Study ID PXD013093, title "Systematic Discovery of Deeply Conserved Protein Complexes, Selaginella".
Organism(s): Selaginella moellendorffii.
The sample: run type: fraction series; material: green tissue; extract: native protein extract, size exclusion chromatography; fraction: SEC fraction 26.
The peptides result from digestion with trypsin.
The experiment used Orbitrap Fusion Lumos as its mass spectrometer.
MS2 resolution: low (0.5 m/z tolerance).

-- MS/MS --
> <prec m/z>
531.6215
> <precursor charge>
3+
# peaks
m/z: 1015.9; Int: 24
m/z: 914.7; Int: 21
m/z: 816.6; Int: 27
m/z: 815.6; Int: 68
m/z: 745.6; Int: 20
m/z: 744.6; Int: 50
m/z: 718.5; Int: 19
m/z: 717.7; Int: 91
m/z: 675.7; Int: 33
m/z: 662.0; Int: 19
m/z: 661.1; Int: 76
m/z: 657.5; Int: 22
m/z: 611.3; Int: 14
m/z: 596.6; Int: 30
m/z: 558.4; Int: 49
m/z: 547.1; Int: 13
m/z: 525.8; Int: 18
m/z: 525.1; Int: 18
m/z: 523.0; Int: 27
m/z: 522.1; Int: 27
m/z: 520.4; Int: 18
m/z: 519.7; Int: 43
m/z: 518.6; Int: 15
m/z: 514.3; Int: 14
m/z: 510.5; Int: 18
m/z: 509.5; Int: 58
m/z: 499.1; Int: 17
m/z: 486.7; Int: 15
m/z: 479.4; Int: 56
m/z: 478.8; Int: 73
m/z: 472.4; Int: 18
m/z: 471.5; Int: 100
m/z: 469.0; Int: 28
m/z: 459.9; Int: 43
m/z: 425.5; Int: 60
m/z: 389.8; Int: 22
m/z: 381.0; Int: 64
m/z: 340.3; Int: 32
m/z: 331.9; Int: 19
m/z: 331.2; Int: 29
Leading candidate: RGGAHVTVASVGQEPK
Est. probability: 99%
Alternatives: none found
Explained intensity: 48% | Bond coverage: 9 of 15 | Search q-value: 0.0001 | Protein: DJ-1/PfpI domain-containing protein (SELMODRAFT_227351, D8QW13) | Protein's organism: Selaginella moellendorffii
Peaks accounted for: 340.3: b7 2+ | 381.0: b8-H2O 2+ | 389.8: b8 2+ | 425.5: b9 2+ | 469.0: b10 2+ | 479.4: b5 | 509.5: b11-H2O 2+ | 518.6: b11 2+ | 525.8: p-H2O 3+ | 547.1: b12 2+ | 558.4: y5 | 657.5: y6 | 675.7: b14 2+ | 744.6: y7 | 745.6: y7 isotope | 815.6: y8 | 816.6: y8 isotope | 914.7: y9 | 1015.9: y10